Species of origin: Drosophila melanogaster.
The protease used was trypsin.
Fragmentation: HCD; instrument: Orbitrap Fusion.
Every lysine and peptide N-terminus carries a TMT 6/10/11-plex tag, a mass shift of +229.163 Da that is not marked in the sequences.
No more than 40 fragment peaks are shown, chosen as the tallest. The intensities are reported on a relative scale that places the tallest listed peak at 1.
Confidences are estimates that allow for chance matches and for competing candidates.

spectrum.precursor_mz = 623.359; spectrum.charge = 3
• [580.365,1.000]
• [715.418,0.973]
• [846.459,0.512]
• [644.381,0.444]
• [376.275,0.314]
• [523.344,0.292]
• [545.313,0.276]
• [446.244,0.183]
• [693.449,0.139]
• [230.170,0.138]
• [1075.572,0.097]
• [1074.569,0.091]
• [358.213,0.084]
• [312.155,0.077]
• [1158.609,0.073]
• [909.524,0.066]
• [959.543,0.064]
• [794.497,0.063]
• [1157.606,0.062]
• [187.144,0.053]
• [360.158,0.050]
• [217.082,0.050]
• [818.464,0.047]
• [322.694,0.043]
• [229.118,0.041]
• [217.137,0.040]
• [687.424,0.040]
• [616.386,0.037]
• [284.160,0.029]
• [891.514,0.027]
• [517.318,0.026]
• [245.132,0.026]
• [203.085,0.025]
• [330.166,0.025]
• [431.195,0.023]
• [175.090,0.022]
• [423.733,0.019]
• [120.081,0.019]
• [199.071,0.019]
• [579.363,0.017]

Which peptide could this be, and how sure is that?
1. TDVVAMLDTLGFK (prob. 0.99)

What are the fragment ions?
y1 (376.275), y2 (523.344), y3 (580.365), y4 (693.449), y5 (794.497), y6 (909.524), b2 (446.244), b3 (545.313), b4 (644.381), b5 (715.418), b6 (846.459), b7 (959.543), b8 (1074.569), y6-18 (891.514), b9-18 (1157.606), a3 (517.318), a4 (616.386), a5 (687.424), a6 (818.464), int(AM-28) (175.090), int(DT-18) (199.071), int(AM) (203.085), int(DT) (217.082), int(ML-28) (217.137), int(LD) (229.118), int(ML) (245.132), int(LDT-18) (312.155), int(LDT) (330.166), int(MLD) (360.158), int(AMLD) (431.195), imm F (120.081), whole tag (230.170), b8 isotope (1075.572), b9-18 isotope (1158.609)

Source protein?
Glycine cleavage system P protein (Gldc, Q9VH09), residues 47 to 59.

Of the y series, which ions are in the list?
y1, y2, y3, y4, y5 and y6.

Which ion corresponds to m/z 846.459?
The ion observed at m/z 846.459 is b6. It represents the first 6 residues (TDVVAM), charge 1+.